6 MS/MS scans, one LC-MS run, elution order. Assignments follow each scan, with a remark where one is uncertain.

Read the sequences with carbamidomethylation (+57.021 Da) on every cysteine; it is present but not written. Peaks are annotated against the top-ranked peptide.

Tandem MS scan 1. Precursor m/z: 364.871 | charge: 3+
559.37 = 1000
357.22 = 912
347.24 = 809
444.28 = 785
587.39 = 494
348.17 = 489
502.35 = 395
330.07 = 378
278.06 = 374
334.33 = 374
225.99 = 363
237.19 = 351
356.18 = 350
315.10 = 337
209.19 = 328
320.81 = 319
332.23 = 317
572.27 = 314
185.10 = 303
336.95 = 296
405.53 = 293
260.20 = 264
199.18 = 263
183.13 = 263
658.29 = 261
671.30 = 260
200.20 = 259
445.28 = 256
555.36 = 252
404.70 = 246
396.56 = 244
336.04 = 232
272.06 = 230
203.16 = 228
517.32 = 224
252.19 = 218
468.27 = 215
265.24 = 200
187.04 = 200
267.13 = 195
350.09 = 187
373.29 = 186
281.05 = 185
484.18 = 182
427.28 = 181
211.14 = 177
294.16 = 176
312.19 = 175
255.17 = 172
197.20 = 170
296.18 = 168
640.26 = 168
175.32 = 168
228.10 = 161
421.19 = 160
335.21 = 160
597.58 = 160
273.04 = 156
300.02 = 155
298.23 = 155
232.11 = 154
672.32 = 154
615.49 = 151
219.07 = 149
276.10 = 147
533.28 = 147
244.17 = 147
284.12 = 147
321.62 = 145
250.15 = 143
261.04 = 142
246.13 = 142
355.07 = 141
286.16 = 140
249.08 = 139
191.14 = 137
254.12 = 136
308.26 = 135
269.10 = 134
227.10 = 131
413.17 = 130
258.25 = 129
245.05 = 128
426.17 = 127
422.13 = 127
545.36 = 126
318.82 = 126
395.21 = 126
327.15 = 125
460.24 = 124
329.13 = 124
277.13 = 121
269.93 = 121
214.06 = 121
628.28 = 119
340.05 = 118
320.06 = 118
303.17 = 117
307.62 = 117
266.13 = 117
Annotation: 246.13 [y2 +AR], 347.24 [y3 +T], 444.28 [y4 +P], 572.27 [y5 +Q], 671.30 [y6 +V], 185.10 [b2 +SP], 284.12 [b3 +V], 421.19 [b4 +H], 445.28 [y4 isotope]
Sequence: SPVHVQPTAR with an M+1 precursor
Assignment confidence: 0.99

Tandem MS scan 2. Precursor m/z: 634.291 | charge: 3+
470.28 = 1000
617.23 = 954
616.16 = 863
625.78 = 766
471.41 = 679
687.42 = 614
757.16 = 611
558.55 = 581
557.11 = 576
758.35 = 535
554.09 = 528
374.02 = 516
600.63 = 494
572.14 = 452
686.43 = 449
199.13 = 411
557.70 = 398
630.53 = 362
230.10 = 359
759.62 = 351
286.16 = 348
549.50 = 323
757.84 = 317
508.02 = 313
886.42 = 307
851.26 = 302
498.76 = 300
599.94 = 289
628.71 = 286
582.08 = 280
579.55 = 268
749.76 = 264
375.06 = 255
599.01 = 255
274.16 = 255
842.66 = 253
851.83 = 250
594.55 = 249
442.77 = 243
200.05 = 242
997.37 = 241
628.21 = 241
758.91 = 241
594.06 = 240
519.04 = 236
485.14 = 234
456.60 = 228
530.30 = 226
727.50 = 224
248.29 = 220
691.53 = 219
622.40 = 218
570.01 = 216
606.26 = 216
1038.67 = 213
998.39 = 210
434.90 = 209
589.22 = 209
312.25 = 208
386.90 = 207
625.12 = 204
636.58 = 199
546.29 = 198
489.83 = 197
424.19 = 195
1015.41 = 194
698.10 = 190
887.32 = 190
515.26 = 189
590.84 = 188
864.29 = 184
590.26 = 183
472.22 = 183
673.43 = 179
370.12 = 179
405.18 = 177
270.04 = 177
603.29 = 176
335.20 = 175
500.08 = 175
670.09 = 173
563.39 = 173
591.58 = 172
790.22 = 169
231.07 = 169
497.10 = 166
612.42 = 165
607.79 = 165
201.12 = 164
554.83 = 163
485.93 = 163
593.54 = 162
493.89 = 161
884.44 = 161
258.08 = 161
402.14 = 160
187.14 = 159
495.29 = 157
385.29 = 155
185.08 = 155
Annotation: 470.28 [y4], 557.11 [y5 +S], 686.43 [y6 +E], 757.16 [y7 +A], 886.42 [y8 +E], 1015.41 [y9 +E], 630.53 [y11^2+ +ED], 851.26 [y15^2+], 199.13 [b2 +TP], 286.16 [b3 +S], 385.29 [b7^2+], 884.44 [b8 +D], 442.77 [b8^2+], 572.14 [b10^2+ +EE], 258.08 [a3 or y2-18], 887.32 [y8 isotope]
Sequence: TPSPKEEDEEAESPPEK with an M+2 precursor
Assignment confidence: 0.99

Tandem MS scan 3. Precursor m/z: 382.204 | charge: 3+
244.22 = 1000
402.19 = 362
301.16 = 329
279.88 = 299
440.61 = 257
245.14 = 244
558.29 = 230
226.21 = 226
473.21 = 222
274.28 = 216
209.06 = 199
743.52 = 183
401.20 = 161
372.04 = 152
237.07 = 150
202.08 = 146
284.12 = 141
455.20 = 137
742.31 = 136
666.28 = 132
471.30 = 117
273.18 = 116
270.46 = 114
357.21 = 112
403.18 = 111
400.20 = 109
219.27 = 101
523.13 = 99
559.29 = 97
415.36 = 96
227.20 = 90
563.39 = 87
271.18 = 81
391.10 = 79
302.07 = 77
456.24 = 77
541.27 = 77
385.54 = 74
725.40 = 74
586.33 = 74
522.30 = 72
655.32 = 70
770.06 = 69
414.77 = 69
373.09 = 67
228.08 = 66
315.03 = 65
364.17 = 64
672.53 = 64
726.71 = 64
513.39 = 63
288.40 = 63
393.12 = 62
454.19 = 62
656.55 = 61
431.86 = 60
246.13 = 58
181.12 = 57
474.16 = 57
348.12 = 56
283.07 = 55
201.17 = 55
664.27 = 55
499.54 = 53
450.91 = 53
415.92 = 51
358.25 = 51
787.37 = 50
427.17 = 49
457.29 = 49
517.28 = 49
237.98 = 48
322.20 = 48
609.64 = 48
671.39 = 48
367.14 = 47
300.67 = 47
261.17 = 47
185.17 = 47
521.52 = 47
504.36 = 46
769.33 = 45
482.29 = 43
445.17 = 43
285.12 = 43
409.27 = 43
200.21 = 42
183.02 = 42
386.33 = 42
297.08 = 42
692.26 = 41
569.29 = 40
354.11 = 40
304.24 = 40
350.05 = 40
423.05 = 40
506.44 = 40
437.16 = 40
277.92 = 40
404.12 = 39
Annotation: 244.22 [y2 +PK], 357.21 [y3 +L], 743.52 [y7], 402.19 [b3 +TYH], 473.21 [b4 +A], 586.33 [b5 +L], 226.21 [y2-18], 455.20 [b4-18 or y4-17], 403.18 [b3 isotope], 474.16 [b4 isotope]
Sequence: TYHALSN(+0.98)LPK
Assignment confidence: 0.35
Close rivals: TYHALSNLPK with an M+1 precursor, 0.15
A deamidated peptide is hard to tell from a heavier isotope of the unmodified one.

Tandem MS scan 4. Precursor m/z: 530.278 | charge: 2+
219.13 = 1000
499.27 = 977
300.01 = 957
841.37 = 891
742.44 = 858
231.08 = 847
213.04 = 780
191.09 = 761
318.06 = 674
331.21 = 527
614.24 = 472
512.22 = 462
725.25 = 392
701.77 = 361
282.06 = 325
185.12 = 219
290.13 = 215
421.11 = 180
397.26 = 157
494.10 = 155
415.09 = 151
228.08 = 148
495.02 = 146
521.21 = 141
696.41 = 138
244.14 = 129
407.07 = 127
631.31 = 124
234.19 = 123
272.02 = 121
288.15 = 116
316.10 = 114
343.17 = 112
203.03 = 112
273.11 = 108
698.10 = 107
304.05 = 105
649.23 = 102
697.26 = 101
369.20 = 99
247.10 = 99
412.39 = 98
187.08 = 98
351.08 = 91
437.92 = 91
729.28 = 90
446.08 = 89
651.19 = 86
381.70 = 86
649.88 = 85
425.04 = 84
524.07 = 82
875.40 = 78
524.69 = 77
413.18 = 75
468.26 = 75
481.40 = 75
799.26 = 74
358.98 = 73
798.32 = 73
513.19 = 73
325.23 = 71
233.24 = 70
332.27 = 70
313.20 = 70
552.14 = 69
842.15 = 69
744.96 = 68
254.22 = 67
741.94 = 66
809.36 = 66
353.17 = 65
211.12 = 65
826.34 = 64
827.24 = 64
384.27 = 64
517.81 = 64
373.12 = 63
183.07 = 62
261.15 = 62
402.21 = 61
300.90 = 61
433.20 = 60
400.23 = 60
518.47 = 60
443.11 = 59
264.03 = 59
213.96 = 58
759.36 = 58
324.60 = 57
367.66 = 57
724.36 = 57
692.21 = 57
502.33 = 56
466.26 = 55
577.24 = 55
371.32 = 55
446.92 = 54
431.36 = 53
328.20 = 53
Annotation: 234.19 [y2 +SK], 331.21 [y3 +P], 402.21 [y4 +A], 499.27 [y5 +P], 614.24 [y6 +D], 742.44 [y7 +Q], 841.37 [y8 +V], 219.13 [b2 +AF], 318.06 [b3 +V], 446.08 [b4 +Q], 729.28 [b7 +DPA], 826.34 [b8 +P], 313.20 [y3-18], 384.27 [y4-18], 724.36 [y7-18], 809.36 [b8-17], 191.09 [a2], 290.13 [a3], 521.21 [parent-18^2+]
Sequence: AFVQDPAPSK
Assignment confidence: 0.99

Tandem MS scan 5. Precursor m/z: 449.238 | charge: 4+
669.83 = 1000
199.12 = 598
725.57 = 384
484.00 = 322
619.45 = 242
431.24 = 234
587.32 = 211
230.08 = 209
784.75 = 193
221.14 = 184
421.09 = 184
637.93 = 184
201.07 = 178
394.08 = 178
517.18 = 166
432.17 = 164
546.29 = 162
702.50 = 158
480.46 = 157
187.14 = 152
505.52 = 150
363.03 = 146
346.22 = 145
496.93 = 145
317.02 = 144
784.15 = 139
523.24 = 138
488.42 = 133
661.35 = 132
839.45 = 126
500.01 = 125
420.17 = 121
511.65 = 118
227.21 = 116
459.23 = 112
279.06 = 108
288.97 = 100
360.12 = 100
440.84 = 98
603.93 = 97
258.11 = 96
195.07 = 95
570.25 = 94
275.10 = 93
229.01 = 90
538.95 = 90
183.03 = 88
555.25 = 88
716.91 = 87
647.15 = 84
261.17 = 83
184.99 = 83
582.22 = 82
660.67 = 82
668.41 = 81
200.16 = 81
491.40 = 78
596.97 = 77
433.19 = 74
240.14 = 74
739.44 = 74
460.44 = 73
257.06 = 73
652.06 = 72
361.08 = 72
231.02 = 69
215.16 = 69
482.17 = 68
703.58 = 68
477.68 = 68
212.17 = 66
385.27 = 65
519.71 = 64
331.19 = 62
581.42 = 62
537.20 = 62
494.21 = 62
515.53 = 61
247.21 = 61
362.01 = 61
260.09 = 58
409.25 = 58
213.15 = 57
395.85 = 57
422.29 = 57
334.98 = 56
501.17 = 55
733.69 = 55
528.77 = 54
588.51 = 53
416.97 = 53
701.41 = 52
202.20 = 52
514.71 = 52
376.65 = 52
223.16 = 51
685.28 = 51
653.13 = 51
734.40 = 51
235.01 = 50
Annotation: 275.10 [y2 +QK], 346.22 [y3 +A], 459.23 [y4 +L], 587.32 [y5 +Q], 702.50 [y6 +N(+0.98)], 839.45 [y7 +H], 420.17 [y7^2+], 619.45 [y10^2+ +FNH], 669.83 [y11^2+ +T], 227.21 [b2 +LI], 668.41 [b11^2+], 199.12 [a2], 588.51 [y5 isotope], 703.58 [y6 isotope]
Sequence: LITQTFNHHN(+0.98)QLAQK
Assignment confidence: 0.85
Close rivals: LITQTFNHHNQ(+0.98)LAQK, 0.10
Positional isomers that this scan does not fully resolve.

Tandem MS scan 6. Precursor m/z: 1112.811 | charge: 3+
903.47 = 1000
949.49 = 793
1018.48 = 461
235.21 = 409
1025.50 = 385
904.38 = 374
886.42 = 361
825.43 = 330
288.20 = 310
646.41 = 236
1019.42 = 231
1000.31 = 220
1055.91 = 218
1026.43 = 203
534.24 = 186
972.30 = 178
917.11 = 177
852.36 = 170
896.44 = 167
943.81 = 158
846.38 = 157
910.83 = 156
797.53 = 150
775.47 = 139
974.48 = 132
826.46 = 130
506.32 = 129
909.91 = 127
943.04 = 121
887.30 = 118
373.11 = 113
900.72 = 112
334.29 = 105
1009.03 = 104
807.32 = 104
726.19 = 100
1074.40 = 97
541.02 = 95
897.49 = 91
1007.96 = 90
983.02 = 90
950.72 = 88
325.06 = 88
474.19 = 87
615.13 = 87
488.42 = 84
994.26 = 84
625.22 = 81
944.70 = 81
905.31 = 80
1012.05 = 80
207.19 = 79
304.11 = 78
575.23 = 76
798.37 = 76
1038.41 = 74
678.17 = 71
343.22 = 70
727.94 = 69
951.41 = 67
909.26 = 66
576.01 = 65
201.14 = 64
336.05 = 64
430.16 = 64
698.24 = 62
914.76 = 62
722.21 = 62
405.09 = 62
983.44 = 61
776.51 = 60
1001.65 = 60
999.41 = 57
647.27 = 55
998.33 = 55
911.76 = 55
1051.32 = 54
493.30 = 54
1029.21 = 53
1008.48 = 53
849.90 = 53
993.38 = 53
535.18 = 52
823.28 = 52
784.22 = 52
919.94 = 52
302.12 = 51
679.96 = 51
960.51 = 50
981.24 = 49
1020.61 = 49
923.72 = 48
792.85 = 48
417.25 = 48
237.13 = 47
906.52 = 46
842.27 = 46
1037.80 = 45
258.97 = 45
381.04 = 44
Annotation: 288.20 [y2 +LR], 417.25 [y3 +E], 488.42 [y4 +A], 646.41 [y6 +AS], 775.47 [y7 +E], 846.38 [y8 +A], 903.47 [y9 +G], 1018.48 [y10 +N(+0.98)], 886.42 [y16^2+], 1007.96 [y18^2+ +NE], 949.49 [y26^3+], 983.02 [y27^3+ +T], 304.11 [b3 +TAM], 726.19 [b7], 825.43 [b8 +V], 896.44 [b9 +A], 1025.50 [b10 +E], 852.36 [b16^2+], 373.11 [b4-18], 474.19 [b5-18], 807.32 [b8-18], 647.27 [y6 isotope], 776.51 [y7 isotope], 826.46 [b8 isotope], 897.49 [b9 isotope], 904.38 [y9 isotope], 1019.42 [y10 isotope], 1026.43 [b10 isotope]
Sequence: TAMSTPHVAEPAENEHDEQDEN(+0.98)GAEASAELR
Assignment confidence: 0.80
Close rivals: TAMSTPHVAEPAEN(+0.98)EHDEQDENGAEASAELR, 0.15
Positional isomers that this scan does not fully resolve.

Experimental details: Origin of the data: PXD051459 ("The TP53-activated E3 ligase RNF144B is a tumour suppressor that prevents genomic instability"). Source species: Mus musculus. Conditions of this sample: material: oncogene-expressing (E1A, HRas G12V) mouse embryonic fibroblasts; genotype: Rnf144b knockdown (shRNA); medium: DMEM with 10% FBS. The proteins were cleaved with trypsin. For these measurements the instrument was Orbitrap Eclipse and fragmentation was done by HCD. The fragment scans are low resolution (about ±0.5 m/z).